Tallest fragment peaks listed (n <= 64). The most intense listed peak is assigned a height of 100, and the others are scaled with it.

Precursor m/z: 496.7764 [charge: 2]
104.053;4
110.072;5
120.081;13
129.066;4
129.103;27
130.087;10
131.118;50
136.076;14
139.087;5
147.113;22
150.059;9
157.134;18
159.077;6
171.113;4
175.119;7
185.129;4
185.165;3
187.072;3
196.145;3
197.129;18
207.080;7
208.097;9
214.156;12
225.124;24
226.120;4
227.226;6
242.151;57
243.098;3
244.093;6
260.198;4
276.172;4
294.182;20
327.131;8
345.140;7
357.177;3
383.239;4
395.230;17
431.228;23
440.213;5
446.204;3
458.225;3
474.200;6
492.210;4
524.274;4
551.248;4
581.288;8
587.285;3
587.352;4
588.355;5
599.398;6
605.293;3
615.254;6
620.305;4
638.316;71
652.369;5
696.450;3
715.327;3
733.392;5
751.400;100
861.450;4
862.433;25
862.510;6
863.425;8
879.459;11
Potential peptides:
- IQIGGETFK, 99%
Modified residues: none
Calculated mass: 991.5338 Da
Mass error: +4.4 ppm
Bond coverage: 8 of 8
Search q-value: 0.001
Protein match: Extended synaptotagmin-1 isoform X1 (esyt1b, A0A8N7T8M6)
Residues: 652-660
Protein's organism: Danio rerio
Order taken from the database: none
Assignments: 120.081: imm F, 129.103: y1-H2O, 130.087: y1-NH3, 147.113: y1, 159.077: int. GE-CO, 171.113: int. IG, 187.072: int. GE, 214.156: a2, 225.124: b2-NH3, 242.151: b2, 244.093: int. GGE, 276.172: y2-H2O, 294.182: y2, 345.140: int. GGET, 357.177: int. IGGE, 395.230: y3, 431.228: y8-H2O^2, 524.274: y4, 581.288: y5, 620.305: y6-H2O, 638.316: y6, 733.392: y7-H2O, 751.400: y7, 861.450: y8-H2O, 862.433: y8-NH3, 879.459: y8

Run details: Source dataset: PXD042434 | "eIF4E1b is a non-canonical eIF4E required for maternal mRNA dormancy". Origin (species): Danio rerio. Anti-GFP agarose immunoprecipitation from oocyte or embryo lysates, on-bead tryptic digestion; nanoLC (PepMap C18, 120 min gradient) on Orbitrap Exploris 480 or Orbitrap Eclipse with FAIMS, data-dependent acquisition. Enzyme: trypsin. Fragmentation used: HCD.